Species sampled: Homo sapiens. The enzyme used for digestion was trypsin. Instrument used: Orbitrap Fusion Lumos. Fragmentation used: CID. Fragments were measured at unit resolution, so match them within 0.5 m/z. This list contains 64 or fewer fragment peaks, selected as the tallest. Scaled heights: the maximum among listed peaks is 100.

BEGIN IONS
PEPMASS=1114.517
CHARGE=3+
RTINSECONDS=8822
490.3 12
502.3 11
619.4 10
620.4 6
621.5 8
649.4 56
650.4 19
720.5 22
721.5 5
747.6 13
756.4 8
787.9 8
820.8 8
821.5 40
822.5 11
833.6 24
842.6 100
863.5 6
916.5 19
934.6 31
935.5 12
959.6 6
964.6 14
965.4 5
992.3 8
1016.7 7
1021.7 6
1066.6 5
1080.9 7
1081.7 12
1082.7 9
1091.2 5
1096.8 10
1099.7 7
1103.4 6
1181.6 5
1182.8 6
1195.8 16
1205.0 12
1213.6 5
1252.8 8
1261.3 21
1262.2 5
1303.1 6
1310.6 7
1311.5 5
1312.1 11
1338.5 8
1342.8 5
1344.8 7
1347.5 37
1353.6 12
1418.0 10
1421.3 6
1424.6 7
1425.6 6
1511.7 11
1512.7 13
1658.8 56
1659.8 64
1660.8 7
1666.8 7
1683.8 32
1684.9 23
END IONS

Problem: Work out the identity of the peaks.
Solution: y2 = 490.3 | b3 = 502.3 | y3 = 619.4 | y3 M+1 = 620.4 | a4 = 621.5 | b4 = 649.4 | b4 M+1 = 650.4 | y4 = 720.5 | y4 M+1 = 721.5 | b12-H2O++ = 747.6 | b12++ = 756.4 | y5 = 821.5 | y5 M+1 = 822.5 | b6 or y12-H2O++ = 833.6 | y12++ = 842.6 | y6 or b7 = 934.6 | y14++ = 959.6 | y15++ = 1016.7 | b8 = 1021.7 | y7 = 1081.7 | y7 M+1 = 1082.7 | b9 = 1181.6 | y8 = 1182.8 | y18-H2O++ or b19-H2O++ = 1195.8 | y18++ or b19++ = 1205.0 | b20++ = 1261.3 | b10 = 1310.6 | b10 M+1 = 1311.5 | y9 = 1342.8 | y21++ = 1347.5 | b11 = 1424.6 | b11 M+1 = 1425.6 | b12 = 1511.7 | b13 = 1658.8 | b13 M+1 = 1659.8 | y12-NH3 = 1666.8 | y12 = 1683.8 | y12 M+1 = 1684.9

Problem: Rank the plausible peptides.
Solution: (tmt)-SNAFPSTSC(cam)ENSFPEDC(cam)TFLTTENK(tmt) (prob. 99%)

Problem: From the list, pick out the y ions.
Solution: y2, y3, y4, y5, y7, y8, y9, y12, y14, y15 and y21.